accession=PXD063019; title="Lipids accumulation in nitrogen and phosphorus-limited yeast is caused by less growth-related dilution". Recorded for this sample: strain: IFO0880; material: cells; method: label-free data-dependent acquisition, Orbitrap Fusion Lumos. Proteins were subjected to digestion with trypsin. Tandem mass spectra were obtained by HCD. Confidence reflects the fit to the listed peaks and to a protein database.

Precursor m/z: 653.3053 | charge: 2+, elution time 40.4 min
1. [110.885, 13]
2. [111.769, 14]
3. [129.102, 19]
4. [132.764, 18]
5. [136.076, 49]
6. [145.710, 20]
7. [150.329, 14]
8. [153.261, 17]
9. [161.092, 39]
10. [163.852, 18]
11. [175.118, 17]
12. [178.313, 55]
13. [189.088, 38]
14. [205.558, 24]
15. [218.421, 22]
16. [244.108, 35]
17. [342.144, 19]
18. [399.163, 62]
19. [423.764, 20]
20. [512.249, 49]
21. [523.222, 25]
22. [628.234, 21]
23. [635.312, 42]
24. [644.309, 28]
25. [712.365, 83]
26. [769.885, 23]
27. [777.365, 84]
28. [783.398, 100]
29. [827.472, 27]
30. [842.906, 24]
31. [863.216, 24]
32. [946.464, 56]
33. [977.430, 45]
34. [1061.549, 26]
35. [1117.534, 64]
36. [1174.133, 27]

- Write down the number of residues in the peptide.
  Peptide length = 13 residues.

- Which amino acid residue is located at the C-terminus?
  It is alanine (A).

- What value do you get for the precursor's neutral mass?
  It comes to 1304.596 Da, via (m/z − 1.00728) × 2.

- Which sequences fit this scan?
  TSGNYATVIGHDA [99%]

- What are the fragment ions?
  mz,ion
136.08,immonium Y
161.09,a2
189.09,b2
342.14,y3
399.16,y4
512.25,y5
523.22,b5
644.31,p-H2O(2+)
712.37,y7
783.40,y8
946.46,y9
1117.53,y11